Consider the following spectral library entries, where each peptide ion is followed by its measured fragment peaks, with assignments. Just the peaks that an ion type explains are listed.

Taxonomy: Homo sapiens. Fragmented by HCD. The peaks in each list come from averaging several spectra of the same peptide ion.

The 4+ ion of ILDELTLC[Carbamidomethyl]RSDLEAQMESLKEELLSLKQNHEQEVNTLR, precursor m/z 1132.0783
175.119 51 y_1
199.181 100 a_2
227.176 46 b_2
243.135 17 internal EL
245.077 23 internal DE
342.203 44 b_3
358.162 52 internal LDE
389.252 18 y_3
443.251 21 a_4
471.246 63 b_4
503.295 34 y_4
554.283 29 y_9-18^2
563.288 31 y_9^2
602.364 43 y_5
620.309 18 y_10^2
658.830 22 b_11^2
667.368 21 b_6-18
675.828 27 y_11-17^2
731.406 31 y_6
748.386 36 y_12^2
770.082 18 y_19^3
779.894 20 b_13^2
804.929 23 y_13^2
815.414 18 b_14^2
848.444 42 y_14^2
859.465 77 y_7
879.443 20 b_15^2
904.986 38 y_15^2
961.525 29 y_16^2
988.508 88 y_8
1026.049 38 y_17^2
1082.064 32 y_18-17^2
1090.571 69 y_18^2
1125.567 68 y_9
1127.829 37 precursor-17^4
1128.077 77 precursor-17^4 isotope
1128.328 93 precursor-17^4 2nd isotope
1154.619 64 y_19^2
1211.160 22 y_20^2
1239.611 62 y_10
1254.677 38 y_21^2
1316.655 42 b_11
1319.198 23 y_22^2
1319.698 43 y_22^2 isotope
1350.645 21 y_11-17
1367.670 53 y_11
1384.717 25 y_23^2
1429.734 24 b_12
1495.765 34 y_12
1558.780 40 b_13
1629.817 33 b_14
1695.878 22 y_14
1757.875 17 b_15
ID confidence: 0.99

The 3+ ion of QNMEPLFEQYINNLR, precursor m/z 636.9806
101.071 14 a_1
102.055 18 E immonium
120.081 100 F immonium
136.076 52 Y immonium
175.118 29 y_1
243.109 11 b_2
277.118 13 internal FE
357.122 12 b_3-17
374.150 10 b_3
402.246 15 y_3
487.256 12 internal EPLF
503.191 25 b_4
516.289 69 y_4
629.373 75 y_5
713.331 26 b_6
792.436 80 y_6
860.398 12 b_7
920.495 36 y_7
1049.537 19 y_8
ID confidence: 0.99